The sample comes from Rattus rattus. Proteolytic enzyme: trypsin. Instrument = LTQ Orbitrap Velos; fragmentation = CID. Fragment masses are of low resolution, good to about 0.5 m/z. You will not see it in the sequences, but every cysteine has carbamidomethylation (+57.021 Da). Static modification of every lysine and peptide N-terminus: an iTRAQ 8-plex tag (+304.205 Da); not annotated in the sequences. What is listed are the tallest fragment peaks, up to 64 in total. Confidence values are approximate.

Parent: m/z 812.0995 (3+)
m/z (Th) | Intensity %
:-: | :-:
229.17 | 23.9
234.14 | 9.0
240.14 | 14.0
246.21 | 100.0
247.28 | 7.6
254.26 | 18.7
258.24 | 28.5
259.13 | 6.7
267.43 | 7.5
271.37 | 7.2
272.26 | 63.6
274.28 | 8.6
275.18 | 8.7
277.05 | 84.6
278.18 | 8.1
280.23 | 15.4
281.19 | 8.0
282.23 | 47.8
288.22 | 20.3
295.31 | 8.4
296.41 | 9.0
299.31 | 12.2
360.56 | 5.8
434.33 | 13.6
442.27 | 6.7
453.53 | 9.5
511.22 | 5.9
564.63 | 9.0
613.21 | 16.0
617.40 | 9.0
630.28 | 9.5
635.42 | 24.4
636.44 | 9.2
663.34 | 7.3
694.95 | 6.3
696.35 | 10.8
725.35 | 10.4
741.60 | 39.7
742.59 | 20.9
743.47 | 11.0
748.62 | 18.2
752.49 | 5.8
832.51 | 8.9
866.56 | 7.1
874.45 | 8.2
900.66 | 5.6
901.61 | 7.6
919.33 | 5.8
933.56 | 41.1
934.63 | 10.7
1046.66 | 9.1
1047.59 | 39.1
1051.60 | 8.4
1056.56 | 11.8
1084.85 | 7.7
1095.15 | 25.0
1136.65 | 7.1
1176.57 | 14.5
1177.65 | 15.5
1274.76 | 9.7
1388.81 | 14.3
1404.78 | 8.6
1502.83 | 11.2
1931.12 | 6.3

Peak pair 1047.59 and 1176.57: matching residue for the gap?
Gap 128.98: glutamate (E), residue mass 129.04.

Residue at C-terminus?
R, arginine.

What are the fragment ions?
246.21 -> y2, 635.42 -> y5, 748.62 -> y6, 933.56 -> y8, 1046.66 -> y9, 630.28 -> y11^2, 434.33 -> b1, 274.28 -> b2^2, 1047.59 -> b6, 1176.57 -> b7, 1388.81 -> b9, 900.66 -> b13^2, 1095.15 -> b16^2, 229.17 -> y2-NH3, 617.40 -> y5-H2O, 901.61 -> b5-H2O, 636.44 -> y5+i, 934.63 -> y8+i

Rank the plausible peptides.
ELDQEQEVLLQGLEM[+15.9949]IAR (very high, 99%)